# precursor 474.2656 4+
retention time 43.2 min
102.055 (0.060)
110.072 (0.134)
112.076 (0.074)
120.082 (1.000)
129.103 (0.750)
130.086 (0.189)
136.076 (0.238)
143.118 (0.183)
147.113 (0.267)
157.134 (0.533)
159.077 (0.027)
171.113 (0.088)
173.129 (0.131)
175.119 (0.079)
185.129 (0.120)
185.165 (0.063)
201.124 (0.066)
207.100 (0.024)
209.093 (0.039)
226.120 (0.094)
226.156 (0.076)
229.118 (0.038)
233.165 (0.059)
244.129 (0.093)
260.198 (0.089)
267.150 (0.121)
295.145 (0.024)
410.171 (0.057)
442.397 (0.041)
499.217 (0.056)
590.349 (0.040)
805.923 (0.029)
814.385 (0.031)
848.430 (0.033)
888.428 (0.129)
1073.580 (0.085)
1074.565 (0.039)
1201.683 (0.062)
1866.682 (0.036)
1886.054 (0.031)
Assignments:
y1 +K 147.113
y2 +I 260.198
y6 590.349
y8 +EE 848.430
y10 +PK 1073.580
y11 +K 1201.683
y14++ +FFD 805.923
b2 +VA 171.113
y1-H2O 129.103
y1-NH3 130.086
y4-NH3++ 201.124
a2 143.118
AI-CO internal 157.134
AS internal 159.077
AI internal 185.129
KP internal 226.156
DK internal 244.129
FF-CO internal 267.150
FF internal 295.145
FFD internal 410.171
immonium E 102.055
immonium F 120.082
Peptide call: VAIFFDKPKEETASAIK 99%
Elemental formula: C88H140N20O26
Error: +4.5 ppm
Bonds covered: 8 of 16
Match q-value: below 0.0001
Order not shown by the fragments: V1-A2, F4-D6, P8-K9, T12-A15

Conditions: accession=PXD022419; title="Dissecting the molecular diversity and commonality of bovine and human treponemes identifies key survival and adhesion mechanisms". The sample: material: cell pellet. Proteins were proteolysed with trypsin. MS instrument: Q Exactive.